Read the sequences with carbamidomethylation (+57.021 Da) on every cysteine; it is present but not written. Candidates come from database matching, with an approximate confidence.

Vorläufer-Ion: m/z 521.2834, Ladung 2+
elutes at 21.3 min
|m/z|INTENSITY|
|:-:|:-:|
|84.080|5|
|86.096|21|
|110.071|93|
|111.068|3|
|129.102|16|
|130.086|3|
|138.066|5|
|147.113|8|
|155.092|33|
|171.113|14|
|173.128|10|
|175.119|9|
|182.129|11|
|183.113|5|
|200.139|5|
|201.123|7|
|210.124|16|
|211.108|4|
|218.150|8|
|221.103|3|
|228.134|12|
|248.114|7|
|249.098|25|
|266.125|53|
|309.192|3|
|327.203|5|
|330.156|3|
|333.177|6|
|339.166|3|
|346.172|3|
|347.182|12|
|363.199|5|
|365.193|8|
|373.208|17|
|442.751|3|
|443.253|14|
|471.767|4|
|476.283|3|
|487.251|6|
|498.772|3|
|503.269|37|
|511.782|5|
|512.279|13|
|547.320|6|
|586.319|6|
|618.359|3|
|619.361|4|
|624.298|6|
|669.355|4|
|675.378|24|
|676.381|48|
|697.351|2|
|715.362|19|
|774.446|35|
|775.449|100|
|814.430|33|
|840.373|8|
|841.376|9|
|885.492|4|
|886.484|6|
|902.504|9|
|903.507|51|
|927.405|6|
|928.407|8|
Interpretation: [Acetyl]-GKVEVNPEK
How sure: 0.70
Neutral mass: 1040.552 Da
Identified fragments: 84.080 = imm. K-NH3, 129.102 = y1-H2O, 130.086 = y1-NH3, 147.113 = y1, 200.139 = a2, 210.124 = b2-H2O, 211.108 = b2-NH3, 228.134 = b2, 309.192 = b3-H2O, 327.203 = b3, 373.208 = y3, 471.767 = y8²⁺, 487.251 = y4, 512.279 = precursor-H2O²⁺, 586.319 = y5, 669.355 = b6, 697.351 = y6-H2O, 715.362 = y6, 814.430 = y7

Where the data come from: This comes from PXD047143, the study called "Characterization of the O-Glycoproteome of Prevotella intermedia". The sample derives from Prevotella intermedia ATCC 25611 = DSM 20706. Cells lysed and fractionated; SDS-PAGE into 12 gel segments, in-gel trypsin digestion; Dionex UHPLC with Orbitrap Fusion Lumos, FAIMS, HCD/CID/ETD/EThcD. Conditions of this sample: strain: ATCC 25611. Protease: trypsin. Data were collected on Orbitrap Fusion Lumos.